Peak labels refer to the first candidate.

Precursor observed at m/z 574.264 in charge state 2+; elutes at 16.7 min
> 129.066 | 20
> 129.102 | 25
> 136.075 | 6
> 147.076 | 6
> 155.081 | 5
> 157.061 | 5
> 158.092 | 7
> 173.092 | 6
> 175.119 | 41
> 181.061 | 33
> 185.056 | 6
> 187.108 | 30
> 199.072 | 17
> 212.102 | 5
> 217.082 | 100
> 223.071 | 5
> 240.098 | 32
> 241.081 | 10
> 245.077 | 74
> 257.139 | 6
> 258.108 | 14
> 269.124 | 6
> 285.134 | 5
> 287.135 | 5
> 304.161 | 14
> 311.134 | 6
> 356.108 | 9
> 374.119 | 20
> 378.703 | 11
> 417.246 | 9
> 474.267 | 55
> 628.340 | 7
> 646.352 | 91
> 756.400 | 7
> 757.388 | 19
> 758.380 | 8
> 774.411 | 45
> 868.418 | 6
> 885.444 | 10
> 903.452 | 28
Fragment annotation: 175.119 = y1 | 304.161 = y2 | 417.246 = y3 | 474.267 = y4 | 646.352 = y6 | 774.411 = y7 | 903.452 = y8 | 245.077 = b2 | 374.119 = b3 | 158.092 = y1-NH3 | 287.135 = y2-NH3 | 628.340 = y6-H2O | 756.400 = y7-H2O | 757.388 = y7-NH3 | 378.703 = y7-H2O^2 | 885.444 = y8-H2O | 356.108 = b3-H2O | 217.082 = a2 | 155.081 = internal-AT-H2O | 173.092 = internal-AT | 240.098 = internal-EQ-H2O | 258.108 = internal-EQ
Sequence: DEEQATGLER
Assignment confidence: 0.99
Alternatives: n/a
Chemical formula: C45H74N14O21; Cleavages seen: 7 of 9; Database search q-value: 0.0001; Observed mass: 1146.513 Da; Peptide ends: one end was not made by the enzyme; Residues whose order the peaks leave open: D1-E2, A5-T6

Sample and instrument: Species: Mus musculus. The study examines how loss of complex I subunit NDUFS4, in a mouse model of Leigh syndrome, affects complex I structure, assembly and function. This dataset gives label-free relative quantification of proteins in kidney mitochondrial membranes from wild-type and ndufs4 knockout littermates, with repeated injections of one sample per genotype. Kidney mitochondrial membranes (20 µg) digested with trypsin in 0.5% deoxycholate for 48 h; deoxycholate removed by ethyl acetate extraction; nano C18 reverse-phase LC, 84 min gradient; Q Exactive Plus, HCD top-10 DDA, label-free. The sample: material: kidney mitochondrial membranes; genotype: Ndufs4 knockout (-/-); health: Leigh syndrome model; time: age 4-5 weeks. For digestion, trypsin was used. Fragmentation type: HCD.